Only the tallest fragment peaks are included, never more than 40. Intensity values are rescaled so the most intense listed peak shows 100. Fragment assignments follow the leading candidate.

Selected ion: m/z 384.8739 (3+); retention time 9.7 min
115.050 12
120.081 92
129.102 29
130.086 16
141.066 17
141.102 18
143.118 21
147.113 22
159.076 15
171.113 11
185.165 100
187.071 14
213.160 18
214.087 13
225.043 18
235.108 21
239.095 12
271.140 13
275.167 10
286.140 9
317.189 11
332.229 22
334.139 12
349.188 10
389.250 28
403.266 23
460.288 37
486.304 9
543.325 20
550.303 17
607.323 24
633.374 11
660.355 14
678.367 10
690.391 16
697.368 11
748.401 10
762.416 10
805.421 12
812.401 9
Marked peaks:
  120.081 imm F
  129.102 y1-H2O
  130.086 y1-NH3
  143.118 int VA-CO
  147.113 y1
  159.076 int AD-CO
  171.113 int VA
  185.165 a2
  187.071 int AD
  213.160 b2
  286.140 int VAD
  334.139 int ADF
  389.250 y2
  460.288 y3
  543.325 y4-CH4SO
  607.323 y4
  690.391 y5-CH4SO
  805.421 y6-CH4SO
Proposed peptide: LVADFM(+15.99)AK(+114.04)K (prob. 99%)
Molecular formula: C51H85N13O15S | Calculated mass: 1151.6009 Da | Precursor mass error: -0.9 ppm | Cleavages seen: 5 of 8 | Source protein: Alcohol dehydrogenase 1 (Adh1, P00329) | Observed mass: 1151.600 Da

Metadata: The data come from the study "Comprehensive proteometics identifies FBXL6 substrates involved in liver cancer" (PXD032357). The sample derives from Mus musculus. Sample conditions: material: liver tissue; health: hepatocellular carcinoma. Proteins were cut into peptides with trypsin. How were the spectra acquired? On Orbitrap Fusion, using HCD.